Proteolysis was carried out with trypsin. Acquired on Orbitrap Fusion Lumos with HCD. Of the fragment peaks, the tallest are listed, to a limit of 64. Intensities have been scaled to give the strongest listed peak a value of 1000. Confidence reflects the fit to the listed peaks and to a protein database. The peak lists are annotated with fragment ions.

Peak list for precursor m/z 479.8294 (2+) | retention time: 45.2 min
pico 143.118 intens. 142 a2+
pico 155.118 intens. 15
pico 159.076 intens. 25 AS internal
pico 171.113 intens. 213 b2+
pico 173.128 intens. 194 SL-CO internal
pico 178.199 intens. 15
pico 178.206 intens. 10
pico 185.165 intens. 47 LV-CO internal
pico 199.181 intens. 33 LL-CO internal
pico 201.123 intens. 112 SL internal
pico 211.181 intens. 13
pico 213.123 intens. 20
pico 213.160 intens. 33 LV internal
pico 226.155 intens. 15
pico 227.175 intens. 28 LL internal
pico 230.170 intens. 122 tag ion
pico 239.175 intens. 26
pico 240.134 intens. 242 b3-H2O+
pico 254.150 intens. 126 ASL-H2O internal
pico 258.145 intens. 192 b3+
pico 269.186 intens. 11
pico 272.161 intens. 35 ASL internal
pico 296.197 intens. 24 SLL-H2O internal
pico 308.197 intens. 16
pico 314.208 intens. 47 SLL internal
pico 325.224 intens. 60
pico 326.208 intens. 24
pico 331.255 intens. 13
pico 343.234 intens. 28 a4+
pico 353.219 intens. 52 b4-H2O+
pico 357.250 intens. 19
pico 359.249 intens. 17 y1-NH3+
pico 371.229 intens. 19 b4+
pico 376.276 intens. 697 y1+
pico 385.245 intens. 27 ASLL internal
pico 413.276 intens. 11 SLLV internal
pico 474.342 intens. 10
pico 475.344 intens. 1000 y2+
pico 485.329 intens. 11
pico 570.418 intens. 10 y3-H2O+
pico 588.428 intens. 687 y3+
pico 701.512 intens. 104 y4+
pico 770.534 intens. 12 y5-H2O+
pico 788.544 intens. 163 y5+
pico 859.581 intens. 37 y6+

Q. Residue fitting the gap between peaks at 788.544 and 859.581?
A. They sit 71.037 apart, and that matches alanine (A) (residue mass 71.037).

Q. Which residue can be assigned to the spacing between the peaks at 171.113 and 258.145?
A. Taking the difference yields 87.032, in agreement with serine (S), residue mass 87.032.

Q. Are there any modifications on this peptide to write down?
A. Reportable modification: yes; a TMT 6/10/11-plex tag on K7.

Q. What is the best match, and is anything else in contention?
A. VASLLVK[TMT6plex] [0.99]

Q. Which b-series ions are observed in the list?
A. b2, b3 and b4.